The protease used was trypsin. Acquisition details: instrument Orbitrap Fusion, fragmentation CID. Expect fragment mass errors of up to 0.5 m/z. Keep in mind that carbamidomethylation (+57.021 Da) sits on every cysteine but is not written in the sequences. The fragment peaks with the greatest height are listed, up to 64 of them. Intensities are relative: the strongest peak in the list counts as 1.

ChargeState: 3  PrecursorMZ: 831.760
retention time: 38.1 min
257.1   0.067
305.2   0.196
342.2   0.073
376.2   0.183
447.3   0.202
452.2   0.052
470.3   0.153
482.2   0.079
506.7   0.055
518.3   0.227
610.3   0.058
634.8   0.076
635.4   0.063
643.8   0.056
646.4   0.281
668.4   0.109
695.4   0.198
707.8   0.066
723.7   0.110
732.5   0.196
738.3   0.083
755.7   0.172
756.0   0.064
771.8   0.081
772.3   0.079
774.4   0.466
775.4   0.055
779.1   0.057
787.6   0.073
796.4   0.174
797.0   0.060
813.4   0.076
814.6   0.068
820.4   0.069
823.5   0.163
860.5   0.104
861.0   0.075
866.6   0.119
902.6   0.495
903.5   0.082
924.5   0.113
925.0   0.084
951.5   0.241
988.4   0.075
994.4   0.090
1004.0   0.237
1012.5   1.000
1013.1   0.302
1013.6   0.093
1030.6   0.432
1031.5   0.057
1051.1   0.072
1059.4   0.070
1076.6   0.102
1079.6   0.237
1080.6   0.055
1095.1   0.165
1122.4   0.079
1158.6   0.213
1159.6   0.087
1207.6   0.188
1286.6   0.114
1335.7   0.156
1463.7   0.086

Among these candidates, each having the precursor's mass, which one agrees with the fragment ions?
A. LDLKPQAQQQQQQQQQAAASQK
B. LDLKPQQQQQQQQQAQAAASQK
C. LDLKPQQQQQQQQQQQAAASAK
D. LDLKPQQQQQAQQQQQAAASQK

C - LDLKPQQQQQQQQQQQAAASAK.

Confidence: almost certain, 99%
Fragment assignments:
m/z 305.2: y3
m/z 376.2: y4
m/z 447.3: y5
m/z 518.3: y6
m/z 646.4: y7
m/z 774.4: y8
m/z 902.6: y9
m/z 1030.6: y10
m/z 1158.6: y11
m/z 1286.6: y12
m/z 643.8: y12(2+)
m/z 707.8: y13(2+)
m/z 771.8: y14(2+)
m/z 1012.5: y18(2+)
m/z 1076.6: y19(2+)
m/z 342.2: b3
m/z 470.3: b4
m/z 695.4: b6
m/z 823.5: b7
m/z 951.5: b8
m/z 1079.6: b9
m/z 1207.6: b10
m/z 1335.7: b11
m/z 668.4: b11(2+)
m/z 1463.7: b12
m/z 732.5: b12(2+)
m/z 796.4: b13(2+)
m/z 860.5: b14(2+)
m/z 924.5: b15(2+)
m/z 988.4: b16(2+)
m/z 1059.4: b18(2+)
m/z 1095.1: b19(2+)
m/z 634.8: y12-18(2+)
m/z 1004.0: y18-17(2+) or y18-18(2+)
m/z 775.4: y8 iso1
m/z 903.5: y9 iso1
m/z 1031.5: y10 iso1
m/z 1080.6: b9 iso1
m/z 1159.6: y11 iso1